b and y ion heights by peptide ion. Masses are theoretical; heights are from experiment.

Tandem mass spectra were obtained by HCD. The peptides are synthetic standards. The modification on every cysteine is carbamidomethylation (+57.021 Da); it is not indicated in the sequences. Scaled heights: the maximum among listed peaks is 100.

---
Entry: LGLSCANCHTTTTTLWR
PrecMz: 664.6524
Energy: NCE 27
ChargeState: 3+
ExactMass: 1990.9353
masses: [171.113, 175.119, 284.197, 361.198, 371.229, 490.264, 558.793, 575.330, 602.297, 638.809, 676.378, 695.830, 731.349, 777.425, 811.364, 854.880, 878.473, 911.422, 939.933, 979.521, 1116.580]
heights: [19, 17, 9, 5, 4, 4, 7, 3, 4, 6, 6, 13, 30, 9, 55, 100, 27, 17, 57, 11, 5]
label: ["b2", "y1", "b3", "y2", "b4", "y8^2+", "y9^2+", "y4", "b6", "y10^2+", "y5", "y11^2+", "y12^2+", "y6", "y13^2+", "y14^2+", "y7", "y15^2+", "y16^2+", "y8", "y9"]

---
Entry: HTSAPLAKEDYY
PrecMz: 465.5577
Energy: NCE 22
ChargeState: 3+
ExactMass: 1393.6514
masses: [182.081, 239.114, 247.622, 304.164, 345.145, 397.183, 468.251, 494.236, 499.745, 525.764, 607.296, 678.357, 717.309, 788.346, 901.430]
heights: [100, 4, 15, 2, 3, 53, 5, 5, 8, 32, 68, 24, 8, 26, 4]
label: ["y1", "b2", "b5^2+", "b6^2+", "y2", "b4", "b9^2+", "b5", "y8^2+", "b10^2+", "b11^2+", "b7", "y5", "y6", "y7"]

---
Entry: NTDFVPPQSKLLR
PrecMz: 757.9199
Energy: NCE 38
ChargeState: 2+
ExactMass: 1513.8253
masses: [175.119, 216.098, 288.203, 331.125, 372.740, 401.287, 421.266, 469.793, 478.193, 529.382, 577.262, 616.414, 744.473, 841.525, 938.578, 1037.647, 1184.715, 1299.742]
heights: [4, 36, 2, 24, 1, 1, 11, 23, 10, 2, 1, 3, 3, 12, 100, 9, 4, 4]
label: ["y1", "b2", "y2", "b3", "y6^2+", "y3", "y7^2+", "y8^2+", "b4", "y4", "b5", "y5", "y6", "y7", "y8", "y9", "y10", "y11"]

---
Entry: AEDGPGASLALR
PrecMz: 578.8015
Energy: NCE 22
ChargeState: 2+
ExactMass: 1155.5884
masses: [175.119, 201.087, 288.203, 316.114, 359.240, 373.135, 392.737, 421.248, 470.188, 472.324, 478.762, 527.210, 543.283, 559.356, 598.247, 630.393, 685.279, 687.415, 784.468, 798.363, 841.489, 869.400, 956.516, 982.484]
heights: [16, 76, 13, 29, 18, 41, 62, 32, 4, 17, 76, 7, 11, 75, 26, 18, 4, 19, 88, 4, 49, 4, 100, 7]
label: ["y1", "b2", "y2", "b3", "y3", "b4", "y8^2+", "y9^2+", "b5", "y4", "y10^2+", "b6", "y11^2+", "y5", "b7", "y6", "b8", "y7", "y8", "b9", "y9", "b10", "y10", "b11"]

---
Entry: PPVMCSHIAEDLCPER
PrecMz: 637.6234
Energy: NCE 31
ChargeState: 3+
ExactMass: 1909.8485
masses: [175.119, 401.214, 405.175, 461.717, 497.236, 561.245, 619.271, 620.293, 672.284, 674.329, 743.824, 789.356, 809.343, 809.345, 858.879, 907.405, 918.399, 989.436, 1102.520]
heights: [18, 25, 73, 25, 17, 18, 30, 6, 6, 36, 11, 24, 82, 82, 23, 59, 36, 100, 26]
label: ["y1", "y3", "b7^2+", "b8^2+", "b9^2+", "y4", "b11^2+", "y10^2+", "b6", "y5", "y12^2+", "y6", "b7", "y13^2+", "y14^2+", "y15^2+", "y7", "y8", "y9"]

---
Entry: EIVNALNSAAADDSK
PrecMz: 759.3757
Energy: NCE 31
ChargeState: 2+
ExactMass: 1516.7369
masses: [147.113, 234.145, 243.134, 342.202, 349.172, 456.245, 464.199, 496.238, 527.282, 535.236, 588.778, 606.273, 638.312, 640.366, 677.310, 754.409, 764.342, 878.385, 991.469, 1062.506, 1176.549, 1275.618]
heights: [5, 22, 78, 14, 20, 9, 26, 1, 26, 37, 1, 43, 4, 3, 30, 1, 48, 100, 77, 46, 62, 26]
label: ["y1", "y2", "b2", "b3", "y3", "b4", "y4", "y10^2+", "b5", "y5", "y12^2+", "y6", "y13^2+", "b6", "y7", "b7", "y8", "y9", "y10", "y11", "y12", "y13"]

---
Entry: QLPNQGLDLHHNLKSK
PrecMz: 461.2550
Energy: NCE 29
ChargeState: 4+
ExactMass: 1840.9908
masses: [147.113, 159.113, 197.127, 234.145, 242.150, 326.194, 339.203, 362.240, 363.716, 364.537, 421.239, 432.246, 453.246, 488.788, 534.290, 546.301, 589.367, 602.844, 627.323, 631.354, 638.326, 684.344, 726.426, 752.405, 863.485]
heights: [42, 5, 67, 32, 23, 22, 9, 10, 16, 8, 6, 28, 27, 39, 76, 93, 16, 45, 9, 100, 12, 7, 37, 18, 10]
label: ["y1", "y4^3+", "y5^3+", "y2", "b2", "y8^3+", "b3", "y3", "y6^2+", "y9^3+", "y11^3+", "y7^2+", "b4", "y8^2+", "y14^3+", "y9^2+", "y5", "y10^2+", "b11^2+", "y11^2+", "b6", "b12^2+", "y6", "y13^2+", "y7"]

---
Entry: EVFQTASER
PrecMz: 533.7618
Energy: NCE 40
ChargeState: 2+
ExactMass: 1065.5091
masses: [175.119, 229.118, 231.619, 282.143, 304.162, 346.172, 376.187, 391.194, 462.231, 504.245, 563.278, 691.337, 838.405, 937.474]
heights: [47, 27, 1, 1, 9, 1, 1, 27, 44, 1, 100, 42, 53, 1]
label: ["y1", "b2", "y4^2+", "y5^2+", "y2", "y6^2+", "b3", "y3", "y4", "b4", "y5", "y6", "y7", "y8"]

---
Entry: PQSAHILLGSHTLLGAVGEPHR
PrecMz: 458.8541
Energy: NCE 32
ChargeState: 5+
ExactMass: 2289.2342
masses: [137.082, 156.593, 175.119, 205.119, 226.119, 261.127, 298.151, 312.178, 313.151, 317.669, 347.685, 374.211, 381.209, 384.188, 409.231, 411.714, 414.891, 430.753, 452.586, 458.581, 468.257, 490.281, 502.780, 509.288, 521.247, 532.967, 538.273, 571.309, 595.295, 621.833, 634.331, 678.375, 694.363, 715.879, 734.917, 747.415, 763.428, 765.400, 772.421, 798.946, 822.422, 860.499, 935.506]
heights: [1, 2, 22, 41, 7, 15, 4, 19, 1, 15, 4, 9, 7, 6, 100, 4, 22, 4, 9, 8, 3, 5, 1, 21, 27, 2, 7, 5, 54, 14, 7, 11, 8, 1, 4, 2, 21, 2, 1, 8, 9, 1, 2]
label: ["y3^3+", "y2^2+", "y1", "y3^2+", "b2", "b5^2+", "y5^2+", "y2", "b3", "b6^2+", "y6^2+", "b7^2+", "b11^3+", "b4", "y3", "y8^2+", "b12^3+", "b8^2+", "b13^3+", "y13^3+", "y9^2+", "b14^3+", "b10^2+", "b15^3+", "b5", "b16^3+", "y4", "b11^2+", "y5", "b12^2+", "b6", "b13^2+", "y6", "y14^2+", "b14^2+", "b7", "b15^2+", "y7", "y15^2+", "b16^2+", "y8", "b8", "y9"]

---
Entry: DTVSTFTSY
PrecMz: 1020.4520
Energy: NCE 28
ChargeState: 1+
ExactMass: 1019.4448
masses: [182.081, 217.082, 269.113, 316.150, 370.161, 403.182, 504.230, 517.229, 618.277, 651.298, 705.309, 752.346, 839.378]
heights: [14, 50, 65, 100, 61, 60, 34, 50, 24, 52, 13, 53, 13]
label: ["y1", "b2", "y2", "b3", "y3", "b4", "b5", "y4", "y5", "b6", "y6", "b7", "b8"]

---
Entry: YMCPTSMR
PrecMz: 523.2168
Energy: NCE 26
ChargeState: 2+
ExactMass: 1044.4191
masses: [175.119, 295.111, 296.150, 306.159, 376.165, 393.191, 441.685, 455.142, 494.239, 591.292, 751.323, 882.363]
heights: [6, 19, 5, 1, 36, 4, 4, 22, 5, 100, 89, 11]
label: ["y1", "b2", "y5^2+", "y2", "y6^2+", "y3", "y7^2+", "b3", "y4", "y5", "y6", "y7"]

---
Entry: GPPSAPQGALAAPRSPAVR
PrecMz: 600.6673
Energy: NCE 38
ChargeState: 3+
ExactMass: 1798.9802
masses: [155.081, 175.119, 252.134, 339.166, 391.735, 410.203, 583.344, 695.899, 731.418, 774.934, 823.460]
heights: [52, 47, 5, 10, 4, 4, 12, 98, 21, 26, 100]
label: ["b2", "y1", "b3", "b4", "y7^2+", "b5", "y12^2+", "y14^2+", "y15^2+", "y16^2+", "y17^2+"]

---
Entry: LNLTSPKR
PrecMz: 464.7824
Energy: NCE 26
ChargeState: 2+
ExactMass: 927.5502
masses: [175.119, 228.134, 244.153, 294.677, 341.218, 351.219, 400.267, 408.240, 442.266, 487.299, 529.298, 588.346, 701.430, 815.473]
heights: [8, 100, 1, 1, 19, 40, 18, 62, 7, 45, 1, 96, 79, 23]
label: ["y1", "b2", "y4^2+", "y5^2+", "b3", "y6^2+", "y3", "y7^2+", "b4", "y4", "b5", "y5", "y6", "y7"]

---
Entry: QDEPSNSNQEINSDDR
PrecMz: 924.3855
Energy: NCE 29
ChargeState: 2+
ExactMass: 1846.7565
masses: [175.119, 244.093, 290.146, 373.135, 405.173, 492.205, 557.220, 606.248, 646.279, 671.263, 719.332, 738.321, 802.843, 848.374, 976.433, 1090.476, 1129.439, 1177.508, 1291.551, 1378.583, 1475.636, 1604.678]
heights: [13, 24, 27, 33, 9, 20, 2, 59, 1, 1, 32, 100, 6, 30, 18, 24, 1, 33, 13, 10, 51, 4]
label: ["y1", "b2", "y2", "b3", "y3", "y4", "b5", "y5", "y11^2+", "b6", "y6", "y13^2+", "y14^2+", "y7", "y8", "y9", "b10", "y10", "y11", "y12", "y13", "y14"]